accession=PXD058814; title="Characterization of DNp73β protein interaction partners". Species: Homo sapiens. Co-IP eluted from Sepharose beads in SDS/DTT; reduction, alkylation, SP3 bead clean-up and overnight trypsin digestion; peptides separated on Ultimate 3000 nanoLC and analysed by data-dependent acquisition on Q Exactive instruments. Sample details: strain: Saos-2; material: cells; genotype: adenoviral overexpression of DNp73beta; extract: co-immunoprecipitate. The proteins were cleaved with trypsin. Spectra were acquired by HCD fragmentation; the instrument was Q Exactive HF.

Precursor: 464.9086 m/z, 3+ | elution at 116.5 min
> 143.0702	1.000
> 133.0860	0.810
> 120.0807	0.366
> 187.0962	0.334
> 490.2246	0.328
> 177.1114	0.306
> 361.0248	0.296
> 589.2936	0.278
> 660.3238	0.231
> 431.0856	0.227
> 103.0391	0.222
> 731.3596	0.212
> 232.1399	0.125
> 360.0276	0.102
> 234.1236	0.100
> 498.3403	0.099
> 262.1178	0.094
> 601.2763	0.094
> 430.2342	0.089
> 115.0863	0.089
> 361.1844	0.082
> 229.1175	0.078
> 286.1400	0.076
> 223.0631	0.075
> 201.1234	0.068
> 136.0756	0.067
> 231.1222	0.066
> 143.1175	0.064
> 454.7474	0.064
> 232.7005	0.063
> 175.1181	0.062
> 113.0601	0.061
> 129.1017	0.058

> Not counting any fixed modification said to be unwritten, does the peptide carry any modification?
Negative.

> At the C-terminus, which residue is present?
Arginine, written R.

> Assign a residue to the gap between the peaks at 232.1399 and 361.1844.
The step is 129.0445; glutamate (E) has residue mass 129.0426 and matches it.

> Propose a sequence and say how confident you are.
#1 NFSTIVAAVEEGR - 99%

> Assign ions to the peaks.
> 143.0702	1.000 [?]
> 133.0860	0.810 [?]
> 120.0807	0.366 [imm. F]
> 187.0962	0.334 [?]
> 490.2246	0.328 [y4]
> 177.1114	0.306 [?]
> 361.0248	0.296 [?]
> 589.2936	0.278 [y5]
> 660.3238	0.231 [y6]
> 431.0856	0.227 [?]
> 103.0391	0.222 [?]
> 731.3596	0.212 [y7]
> 232.1399	0.125 [y2]
> 360.0276	0.102 [?]
> 234.1236	0.100 [a2]
> 498.3403	0.099 [?]
> 262.1178	0.094 [b2]
> 601.2763	0.094 [?]
> 430.2342	0.089 [?]
> 115.0863	0.089 [?]
> 361.1844	0.082 [y3]
> 229.1175	0.078 [?]
> 286.1400	0.076 [y5-H2O++]
> 223.0631	0.075 [?]
> 201.1234	0.068 [?]
> 136.0756	0.067 [?]
> 231.1222	0.066 [?]
> 143.1175	0.064 [?]
> 454.7474	0.064 [?]
> 232.7005	0.063 [?]
> 175.1181	0.062 [y1]
> 113.0601	0.061 [?]
> 129.1017	0.058 [?]

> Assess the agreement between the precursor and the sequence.
Since the calculated m/z is 464.9088, the error works out to -0.4 ppm.

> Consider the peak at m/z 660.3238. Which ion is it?
Identity of m/z 660.3238: y6 - the last 6 residues (AVEEGR), charge 1+.

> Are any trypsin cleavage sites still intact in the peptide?
No, none.

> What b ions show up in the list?
b2.